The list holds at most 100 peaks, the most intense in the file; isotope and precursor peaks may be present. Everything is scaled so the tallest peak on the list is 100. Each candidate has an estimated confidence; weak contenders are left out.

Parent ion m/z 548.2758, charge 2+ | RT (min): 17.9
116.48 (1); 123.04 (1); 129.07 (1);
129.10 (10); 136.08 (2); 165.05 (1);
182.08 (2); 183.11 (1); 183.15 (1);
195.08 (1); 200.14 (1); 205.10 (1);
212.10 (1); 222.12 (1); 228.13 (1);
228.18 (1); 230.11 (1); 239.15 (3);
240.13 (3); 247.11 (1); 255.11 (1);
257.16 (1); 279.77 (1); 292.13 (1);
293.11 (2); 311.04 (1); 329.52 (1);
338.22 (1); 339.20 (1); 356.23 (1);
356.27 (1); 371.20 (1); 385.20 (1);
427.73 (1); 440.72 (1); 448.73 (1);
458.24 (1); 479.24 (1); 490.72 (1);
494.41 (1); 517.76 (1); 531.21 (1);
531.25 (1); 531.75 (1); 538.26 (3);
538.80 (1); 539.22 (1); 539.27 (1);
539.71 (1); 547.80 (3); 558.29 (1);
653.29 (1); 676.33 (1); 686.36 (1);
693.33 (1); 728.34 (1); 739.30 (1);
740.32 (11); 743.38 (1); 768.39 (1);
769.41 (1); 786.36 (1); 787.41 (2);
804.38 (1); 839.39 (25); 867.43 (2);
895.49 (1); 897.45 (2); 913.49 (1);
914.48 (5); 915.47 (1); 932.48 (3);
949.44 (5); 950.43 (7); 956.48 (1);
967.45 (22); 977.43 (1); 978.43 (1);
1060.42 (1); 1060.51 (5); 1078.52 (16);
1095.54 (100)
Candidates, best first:
  KQVSDRAEY (confidence 99%)
Share of listed intensity explained: 74%
Bond coverage: 6 of 8
Species: Homo sapiens
Peaks accounted for:
182.08,y1 +Y
538.26,y4 +RAE
653.29,y5 +D
740.32,y6 +S
839.39,y7 +V
967.45,y8 +Q
257.16,b2 +KQ
356.23,b3 +V
558.29,b5 +SD
914.48,b8 +RAE
293.11,y2-H2O
949.44,y8-H2O
950.43,y8-NH3
239.15,b2-H2O
240.13,b2-NH3
338.22,b3-H2O
339.20,b3-NH3
897.45,b8-NH3
448.73,b8-H2O++
1095.54,p
136.08,Y immonium
539.27,y4 13C
Probably mixed in: TQQRTATQY, 2+, precursor 548.77. Ions: b2 230.11, b6 686.36, b7 787.41, y7 867.43, b8 915.47

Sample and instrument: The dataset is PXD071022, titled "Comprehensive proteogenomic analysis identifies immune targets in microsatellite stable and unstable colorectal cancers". Sample species: Homo sapiens. Conditions of this sample: material: primary tumor tissue (colon); clinical group: colorectal adenocarcinoma; extract: HLA class I peptides (W6/32 immunoprecipitation). Prep note: protease digestion skipped. Instrument of acquisition: Orbitrap Ascend.